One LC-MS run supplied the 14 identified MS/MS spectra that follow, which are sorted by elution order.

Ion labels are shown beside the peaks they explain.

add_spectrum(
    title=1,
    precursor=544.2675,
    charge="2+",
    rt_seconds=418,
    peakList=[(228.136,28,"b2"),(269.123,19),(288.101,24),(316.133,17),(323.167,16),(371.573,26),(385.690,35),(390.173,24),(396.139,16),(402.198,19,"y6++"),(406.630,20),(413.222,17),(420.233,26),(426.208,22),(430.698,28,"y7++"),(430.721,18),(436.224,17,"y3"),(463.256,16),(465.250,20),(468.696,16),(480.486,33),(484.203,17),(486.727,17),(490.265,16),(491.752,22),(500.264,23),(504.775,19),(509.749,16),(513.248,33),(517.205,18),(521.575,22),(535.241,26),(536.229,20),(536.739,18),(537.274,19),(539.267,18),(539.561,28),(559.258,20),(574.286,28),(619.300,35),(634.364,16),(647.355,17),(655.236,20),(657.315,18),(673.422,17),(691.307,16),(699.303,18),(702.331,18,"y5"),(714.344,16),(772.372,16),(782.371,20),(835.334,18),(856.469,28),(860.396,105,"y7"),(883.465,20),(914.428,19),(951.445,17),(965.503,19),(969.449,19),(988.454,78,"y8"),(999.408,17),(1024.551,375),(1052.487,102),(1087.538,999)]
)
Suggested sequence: VQGTEHFNR
Match confidence: probable, 90%
Backbone bonds with an ion: 5 of 8 | Protein: UvrABC system protein A (Amuc_1452, B2UL01)

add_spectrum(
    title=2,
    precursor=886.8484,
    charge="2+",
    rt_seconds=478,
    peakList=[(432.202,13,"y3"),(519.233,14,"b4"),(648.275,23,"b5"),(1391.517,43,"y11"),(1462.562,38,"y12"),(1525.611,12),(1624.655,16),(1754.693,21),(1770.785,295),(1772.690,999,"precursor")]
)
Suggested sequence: FYAHESC(cam)GQC(cam)TPC(cam)R
Match confidence: probable, 90%
Backbone bonds with an ion: 5 of 13 | Protein: NADH dehydrogenase (Quinone) (Amuc_1612, B2ULY8)

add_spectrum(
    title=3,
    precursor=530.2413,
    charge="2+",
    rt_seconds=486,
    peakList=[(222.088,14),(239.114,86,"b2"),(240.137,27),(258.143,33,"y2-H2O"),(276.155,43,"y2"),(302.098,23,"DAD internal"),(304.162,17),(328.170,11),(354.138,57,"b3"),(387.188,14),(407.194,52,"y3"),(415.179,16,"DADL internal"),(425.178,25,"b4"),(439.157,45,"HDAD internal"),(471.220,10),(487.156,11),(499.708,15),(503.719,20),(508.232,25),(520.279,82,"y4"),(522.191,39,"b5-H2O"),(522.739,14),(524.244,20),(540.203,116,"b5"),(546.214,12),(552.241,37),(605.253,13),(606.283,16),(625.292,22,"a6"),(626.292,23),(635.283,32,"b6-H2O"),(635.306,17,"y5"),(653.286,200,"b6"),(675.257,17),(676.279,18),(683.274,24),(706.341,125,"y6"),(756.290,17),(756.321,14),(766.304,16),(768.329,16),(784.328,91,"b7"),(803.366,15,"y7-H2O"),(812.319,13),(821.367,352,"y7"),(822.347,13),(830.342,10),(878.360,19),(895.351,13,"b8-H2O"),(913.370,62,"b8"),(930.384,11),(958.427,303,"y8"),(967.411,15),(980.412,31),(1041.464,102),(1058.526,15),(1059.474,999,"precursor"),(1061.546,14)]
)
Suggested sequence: THDADLMEK
Match confidence: secure, 99%
Backbone bonds with an ion: 8 of 8 | Protein: Protein translocase subunit SecA (secA, B2UPV6)

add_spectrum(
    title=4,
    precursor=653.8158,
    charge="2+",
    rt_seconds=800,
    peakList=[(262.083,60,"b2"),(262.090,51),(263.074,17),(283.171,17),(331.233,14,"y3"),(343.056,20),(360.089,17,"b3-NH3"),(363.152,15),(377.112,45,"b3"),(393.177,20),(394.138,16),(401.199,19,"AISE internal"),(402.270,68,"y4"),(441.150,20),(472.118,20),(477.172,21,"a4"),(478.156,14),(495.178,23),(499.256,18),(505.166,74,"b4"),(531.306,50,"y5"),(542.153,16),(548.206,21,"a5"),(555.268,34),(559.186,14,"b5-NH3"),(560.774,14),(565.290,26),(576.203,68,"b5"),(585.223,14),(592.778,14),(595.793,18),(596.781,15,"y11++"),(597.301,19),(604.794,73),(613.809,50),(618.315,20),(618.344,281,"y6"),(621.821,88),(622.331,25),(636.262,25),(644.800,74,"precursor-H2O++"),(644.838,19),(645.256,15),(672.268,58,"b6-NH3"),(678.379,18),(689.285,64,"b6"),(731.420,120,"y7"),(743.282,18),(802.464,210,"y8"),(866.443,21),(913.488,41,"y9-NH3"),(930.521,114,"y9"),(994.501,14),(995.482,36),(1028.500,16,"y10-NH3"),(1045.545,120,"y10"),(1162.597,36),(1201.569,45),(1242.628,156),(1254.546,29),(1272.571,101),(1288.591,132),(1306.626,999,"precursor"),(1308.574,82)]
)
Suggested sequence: NM(ox)DQAISEALAK
Match confidence: secure, 99%
Backbone bonds with an ion: 9 of 11 | Protein: Uncharacterized protein (Amuc_1599, B2ULN2)

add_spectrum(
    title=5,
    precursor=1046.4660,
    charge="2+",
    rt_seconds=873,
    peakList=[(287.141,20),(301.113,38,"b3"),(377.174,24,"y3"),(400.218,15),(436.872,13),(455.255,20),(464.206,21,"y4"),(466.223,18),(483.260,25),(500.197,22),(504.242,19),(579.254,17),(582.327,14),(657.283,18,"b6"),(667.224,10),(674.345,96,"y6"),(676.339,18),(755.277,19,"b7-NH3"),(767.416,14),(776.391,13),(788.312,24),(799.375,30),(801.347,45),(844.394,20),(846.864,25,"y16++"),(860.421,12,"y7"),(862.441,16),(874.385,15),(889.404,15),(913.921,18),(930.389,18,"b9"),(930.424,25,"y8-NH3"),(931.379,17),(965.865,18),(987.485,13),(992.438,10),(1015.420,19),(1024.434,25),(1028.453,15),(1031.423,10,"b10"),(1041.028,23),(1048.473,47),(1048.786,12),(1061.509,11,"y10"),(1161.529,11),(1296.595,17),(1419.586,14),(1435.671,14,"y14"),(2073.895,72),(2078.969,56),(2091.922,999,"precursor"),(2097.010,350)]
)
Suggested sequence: NGEVEQDTGTGGSWPISSDR
Match confidence: probable, 90%
Backbone bonds with an ion: 9 of 19 | Protein: CBM6 domain-containing protein (Amuc_1437, B2UKY6)

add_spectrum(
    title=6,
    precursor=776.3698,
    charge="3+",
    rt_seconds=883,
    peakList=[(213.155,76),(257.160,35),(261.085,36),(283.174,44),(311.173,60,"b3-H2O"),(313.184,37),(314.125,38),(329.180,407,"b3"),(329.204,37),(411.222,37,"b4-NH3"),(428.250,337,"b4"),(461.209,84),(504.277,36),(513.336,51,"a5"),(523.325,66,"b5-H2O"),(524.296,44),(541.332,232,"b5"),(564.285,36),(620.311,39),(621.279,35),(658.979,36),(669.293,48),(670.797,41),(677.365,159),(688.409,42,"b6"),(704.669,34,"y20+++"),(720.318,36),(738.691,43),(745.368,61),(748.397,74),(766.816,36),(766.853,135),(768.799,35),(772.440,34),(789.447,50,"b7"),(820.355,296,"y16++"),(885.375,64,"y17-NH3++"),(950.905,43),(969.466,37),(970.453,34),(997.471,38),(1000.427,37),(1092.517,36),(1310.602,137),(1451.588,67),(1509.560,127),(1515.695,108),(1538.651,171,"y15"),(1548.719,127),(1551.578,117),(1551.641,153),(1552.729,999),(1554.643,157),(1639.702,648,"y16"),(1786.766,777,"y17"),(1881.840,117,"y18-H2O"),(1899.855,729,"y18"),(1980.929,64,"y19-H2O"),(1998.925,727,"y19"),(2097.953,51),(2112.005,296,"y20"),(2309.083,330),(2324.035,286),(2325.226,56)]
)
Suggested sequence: NTIVIFTSDNGTTHDAGGVDHR
Match confidence: probable, 90%
Backbone bonds with an ion: 6 of 21 | Protein: Sulfatase (Amuc_0491, B2UNV9)

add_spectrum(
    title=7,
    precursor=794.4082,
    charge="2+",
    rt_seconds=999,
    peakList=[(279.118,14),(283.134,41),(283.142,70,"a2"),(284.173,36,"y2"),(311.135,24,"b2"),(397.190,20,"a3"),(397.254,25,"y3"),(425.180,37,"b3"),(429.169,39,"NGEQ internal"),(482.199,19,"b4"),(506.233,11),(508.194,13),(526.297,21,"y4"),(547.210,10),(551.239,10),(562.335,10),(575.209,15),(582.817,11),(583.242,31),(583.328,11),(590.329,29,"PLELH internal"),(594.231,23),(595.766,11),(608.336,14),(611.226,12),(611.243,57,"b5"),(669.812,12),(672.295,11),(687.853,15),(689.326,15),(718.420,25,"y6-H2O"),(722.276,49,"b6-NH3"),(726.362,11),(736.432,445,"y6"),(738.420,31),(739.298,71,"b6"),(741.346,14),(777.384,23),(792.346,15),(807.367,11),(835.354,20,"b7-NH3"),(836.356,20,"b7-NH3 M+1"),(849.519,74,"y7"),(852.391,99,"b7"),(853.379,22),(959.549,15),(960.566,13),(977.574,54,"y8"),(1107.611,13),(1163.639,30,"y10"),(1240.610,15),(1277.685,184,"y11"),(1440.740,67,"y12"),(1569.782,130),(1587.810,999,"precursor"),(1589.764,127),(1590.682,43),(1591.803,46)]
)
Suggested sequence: FYNGEQIPLELHK
Match confidence: secure, 99%
Backbone bonds with an ion: 10 of 12 | Protein: Tryptophanase (Amuc_1995, B2UP35)

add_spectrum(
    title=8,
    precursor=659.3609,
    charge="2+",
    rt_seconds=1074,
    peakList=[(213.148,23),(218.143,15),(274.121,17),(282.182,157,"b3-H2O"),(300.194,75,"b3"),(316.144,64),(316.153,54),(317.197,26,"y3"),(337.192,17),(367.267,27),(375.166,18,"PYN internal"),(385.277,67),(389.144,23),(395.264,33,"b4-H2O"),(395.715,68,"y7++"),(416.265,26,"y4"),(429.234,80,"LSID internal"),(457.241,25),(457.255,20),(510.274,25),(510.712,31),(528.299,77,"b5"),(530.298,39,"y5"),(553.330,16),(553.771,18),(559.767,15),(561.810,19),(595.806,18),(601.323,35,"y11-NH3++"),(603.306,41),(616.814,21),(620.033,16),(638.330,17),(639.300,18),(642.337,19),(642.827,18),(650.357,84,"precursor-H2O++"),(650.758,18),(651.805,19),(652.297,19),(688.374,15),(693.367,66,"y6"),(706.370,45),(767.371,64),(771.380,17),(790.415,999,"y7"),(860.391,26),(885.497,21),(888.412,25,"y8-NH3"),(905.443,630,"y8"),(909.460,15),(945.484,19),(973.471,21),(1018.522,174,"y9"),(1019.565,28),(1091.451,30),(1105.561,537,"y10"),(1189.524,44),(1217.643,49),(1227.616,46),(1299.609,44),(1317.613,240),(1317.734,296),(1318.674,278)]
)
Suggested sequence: VLSIDPYNVAAR
Match confidence: secure, 99%
Backbone bonds with an ion: 8 of 11 | Protein: Type II and III secretion system protein (Amuc_1098, B2UR39)

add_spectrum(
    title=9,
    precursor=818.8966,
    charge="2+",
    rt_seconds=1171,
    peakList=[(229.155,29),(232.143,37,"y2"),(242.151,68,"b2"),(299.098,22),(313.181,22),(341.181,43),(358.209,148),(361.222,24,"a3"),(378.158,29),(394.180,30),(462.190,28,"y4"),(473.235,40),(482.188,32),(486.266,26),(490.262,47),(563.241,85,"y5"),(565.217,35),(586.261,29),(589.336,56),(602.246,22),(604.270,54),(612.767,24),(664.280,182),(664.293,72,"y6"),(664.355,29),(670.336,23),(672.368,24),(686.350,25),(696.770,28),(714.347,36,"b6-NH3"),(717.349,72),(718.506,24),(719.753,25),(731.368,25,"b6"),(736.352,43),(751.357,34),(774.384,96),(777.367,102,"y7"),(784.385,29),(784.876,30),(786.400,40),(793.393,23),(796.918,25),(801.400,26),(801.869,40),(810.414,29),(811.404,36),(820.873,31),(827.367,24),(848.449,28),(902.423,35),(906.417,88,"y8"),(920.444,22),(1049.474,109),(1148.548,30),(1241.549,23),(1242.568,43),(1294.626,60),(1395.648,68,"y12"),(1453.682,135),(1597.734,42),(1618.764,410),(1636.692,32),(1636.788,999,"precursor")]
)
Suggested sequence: QLFDNLELTTDDGR
Match confidence: probable, 90%
Backbone bonds with an ion: 7 of 13 | Protein: Putative transcriptional regulator (Amuc_0329, B2UMW3)
Likely interfering peptide: ALGTFVM(ox)GAGLMDPNK (2+), giving y3 358.21, y4 473.24, b6 589.34, y7 774.38, b8 793.39, y10 1049.47, y11 1148.55, y14 1453.68

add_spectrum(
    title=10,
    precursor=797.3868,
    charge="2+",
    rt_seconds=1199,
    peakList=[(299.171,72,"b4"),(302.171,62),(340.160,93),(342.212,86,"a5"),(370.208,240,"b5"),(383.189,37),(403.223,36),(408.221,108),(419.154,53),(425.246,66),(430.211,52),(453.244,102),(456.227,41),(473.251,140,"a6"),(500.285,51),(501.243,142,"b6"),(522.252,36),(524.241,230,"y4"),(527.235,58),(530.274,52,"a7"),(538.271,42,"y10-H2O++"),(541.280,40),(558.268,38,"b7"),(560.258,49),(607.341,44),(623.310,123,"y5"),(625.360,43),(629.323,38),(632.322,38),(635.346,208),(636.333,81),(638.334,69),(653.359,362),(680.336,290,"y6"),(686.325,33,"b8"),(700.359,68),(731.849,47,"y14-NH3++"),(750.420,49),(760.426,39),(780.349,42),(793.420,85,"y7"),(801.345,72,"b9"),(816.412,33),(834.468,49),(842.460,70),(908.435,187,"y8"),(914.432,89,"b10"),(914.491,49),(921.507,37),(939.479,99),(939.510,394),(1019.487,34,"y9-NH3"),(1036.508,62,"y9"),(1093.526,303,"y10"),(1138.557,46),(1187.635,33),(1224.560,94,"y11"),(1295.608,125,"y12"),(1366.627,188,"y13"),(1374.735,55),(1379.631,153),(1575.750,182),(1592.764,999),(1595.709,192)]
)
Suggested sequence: GGIAAMGQDLGVDFSR
Match confidence: secure, 99%
Backbone bonds with an ion: 10 of 15 | Protein: 7-cyano-7-deazaguanine synthase (queC, B2UN88)

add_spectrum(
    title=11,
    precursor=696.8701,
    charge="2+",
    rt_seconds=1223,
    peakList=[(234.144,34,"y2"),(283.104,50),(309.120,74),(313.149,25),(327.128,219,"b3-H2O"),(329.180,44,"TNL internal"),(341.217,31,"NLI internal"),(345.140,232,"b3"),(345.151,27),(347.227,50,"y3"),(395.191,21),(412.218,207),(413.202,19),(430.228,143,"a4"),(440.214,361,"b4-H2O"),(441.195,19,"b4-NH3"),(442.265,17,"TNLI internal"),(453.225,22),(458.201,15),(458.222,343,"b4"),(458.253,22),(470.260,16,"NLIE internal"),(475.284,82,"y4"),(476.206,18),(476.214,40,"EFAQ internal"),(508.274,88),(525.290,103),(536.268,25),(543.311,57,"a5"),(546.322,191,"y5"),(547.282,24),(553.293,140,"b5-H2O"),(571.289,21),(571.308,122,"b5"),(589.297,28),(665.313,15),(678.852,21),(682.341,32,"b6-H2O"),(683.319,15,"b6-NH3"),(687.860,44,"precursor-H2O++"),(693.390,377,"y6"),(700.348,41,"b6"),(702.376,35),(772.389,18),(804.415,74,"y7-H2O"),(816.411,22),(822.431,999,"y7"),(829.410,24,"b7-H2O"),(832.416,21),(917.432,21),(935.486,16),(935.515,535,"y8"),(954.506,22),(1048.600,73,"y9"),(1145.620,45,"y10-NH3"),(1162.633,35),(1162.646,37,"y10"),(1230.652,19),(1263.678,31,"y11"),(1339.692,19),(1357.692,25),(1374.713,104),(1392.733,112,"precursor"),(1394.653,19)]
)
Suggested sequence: ETNLIEFAQLSK
Match confidence: secure, 99%
Backbone bonds with an ion: 10 of 11 | Protein: TrkA-N domain protein (Amuc_0807, B2UQA5)

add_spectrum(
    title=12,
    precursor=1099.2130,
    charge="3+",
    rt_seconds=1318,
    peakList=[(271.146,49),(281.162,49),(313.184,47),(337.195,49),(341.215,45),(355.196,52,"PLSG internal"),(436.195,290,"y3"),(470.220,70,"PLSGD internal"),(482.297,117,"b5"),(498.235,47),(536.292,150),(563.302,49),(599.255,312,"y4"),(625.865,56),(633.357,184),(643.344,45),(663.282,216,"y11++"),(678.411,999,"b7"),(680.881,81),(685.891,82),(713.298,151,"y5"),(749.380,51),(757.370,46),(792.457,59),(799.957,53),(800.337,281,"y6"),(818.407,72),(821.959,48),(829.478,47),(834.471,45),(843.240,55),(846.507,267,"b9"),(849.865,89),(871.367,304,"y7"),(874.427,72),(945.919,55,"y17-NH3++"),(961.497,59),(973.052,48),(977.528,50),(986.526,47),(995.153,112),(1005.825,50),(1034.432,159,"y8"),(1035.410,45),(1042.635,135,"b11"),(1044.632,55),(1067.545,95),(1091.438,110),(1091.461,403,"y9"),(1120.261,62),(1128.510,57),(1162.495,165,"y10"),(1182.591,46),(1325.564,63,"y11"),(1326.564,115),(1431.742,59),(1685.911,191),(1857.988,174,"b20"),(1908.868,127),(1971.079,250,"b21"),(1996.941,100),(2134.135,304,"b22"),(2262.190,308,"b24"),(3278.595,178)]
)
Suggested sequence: IVAPTPVPAPVATSSPLSGDIYAGYASNYTC(cam)R
Match confidence: probable, 90%
Backbone bonds with an ion: 14 of 31 | Protein: Uncharacterized protein (Amuc_0435, B2UNG1)

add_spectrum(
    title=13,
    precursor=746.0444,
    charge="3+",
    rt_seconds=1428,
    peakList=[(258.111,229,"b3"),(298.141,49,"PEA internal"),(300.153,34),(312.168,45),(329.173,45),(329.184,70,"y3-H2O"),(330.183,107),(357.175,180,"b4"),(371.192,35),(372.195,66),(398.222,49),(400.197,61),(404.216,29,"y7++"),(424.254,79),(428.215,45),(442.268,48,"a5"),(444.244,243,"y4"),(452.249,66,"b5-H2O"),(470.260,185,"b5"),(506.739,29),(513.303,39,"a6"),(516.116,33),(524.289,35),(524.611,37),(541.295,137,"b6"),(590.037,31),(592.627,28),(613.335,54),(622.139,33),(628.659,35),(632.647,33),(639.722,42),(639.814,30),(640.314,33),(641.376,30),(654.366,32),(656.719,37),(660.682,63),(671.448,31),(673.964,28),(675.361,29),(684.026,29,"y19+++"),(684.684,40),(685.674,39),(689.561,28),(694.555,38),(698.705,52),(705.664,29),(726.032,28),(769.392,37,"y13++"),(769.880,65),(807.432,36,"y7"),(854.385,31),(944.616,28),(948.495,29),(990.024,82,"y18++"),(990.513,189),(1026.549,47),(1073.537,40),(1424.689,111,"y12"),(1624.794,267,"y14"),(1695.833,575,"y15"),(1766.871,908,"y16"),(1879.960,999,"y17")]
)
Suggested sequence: ADAVLAASIFHFGEYTVPEAK
Match confidence: probable, 90%
Backbone bonds with an ion: 10 of 20 | Protein: Imidazole glycerol phosphate synthase subunit HisF (hisF, B2UQA2)

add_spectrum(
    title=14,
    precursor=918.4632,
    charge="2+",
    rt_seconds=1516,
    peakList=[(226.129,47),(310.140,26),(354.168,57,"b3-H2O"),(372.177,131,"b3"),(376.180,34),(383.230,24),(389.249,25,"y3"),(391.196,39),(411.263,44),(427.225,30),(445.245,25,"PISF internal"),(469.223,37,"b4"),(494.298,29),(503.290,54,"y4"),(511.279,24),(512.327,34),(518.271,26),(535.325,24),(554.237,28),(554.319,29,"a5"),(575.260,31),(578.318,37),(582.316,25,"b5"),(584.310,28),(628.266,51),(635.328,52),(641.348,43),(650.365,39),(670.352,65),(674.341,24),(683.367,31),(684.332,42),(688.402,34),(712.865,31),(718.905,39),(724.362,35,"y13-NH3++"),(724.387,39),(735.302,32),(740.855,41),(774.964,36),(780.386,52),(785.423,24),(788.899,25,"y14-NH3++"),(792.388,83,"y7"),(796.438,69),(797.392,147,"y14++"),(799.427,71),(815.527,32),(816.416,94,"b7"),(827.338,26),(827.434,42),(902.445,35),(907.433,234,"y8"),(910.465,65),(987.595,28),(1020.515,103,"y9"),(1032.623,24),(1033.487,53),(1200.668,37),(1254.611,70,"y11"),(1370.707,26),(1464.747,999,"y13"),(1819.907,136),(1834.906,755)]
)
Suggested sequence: ELEPISFLDGTMNITR
Match confidence: secure, 99%
Backbone bonds with an ion: 9 of 15 | Protein: Lipoprotein signal peptidase (lspA, B2UM85)

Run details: Sample organism: Akkermansia muciniphila ATCC BAA-835. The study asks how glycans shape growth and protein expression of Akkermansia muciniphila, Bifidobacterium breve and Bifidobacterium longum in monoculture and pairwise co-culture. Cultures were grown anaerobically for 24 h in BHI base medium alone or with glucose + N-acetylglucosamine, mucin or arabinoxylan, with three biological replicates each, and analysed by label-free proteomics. The sample: strain: ATCC BAA-835; treatment: monoculture; medium: BHI base medium; material: cell pellet; time: 24 h. Cleavage enzyme: trypsin. Acquisition was done on timsTOF Pro.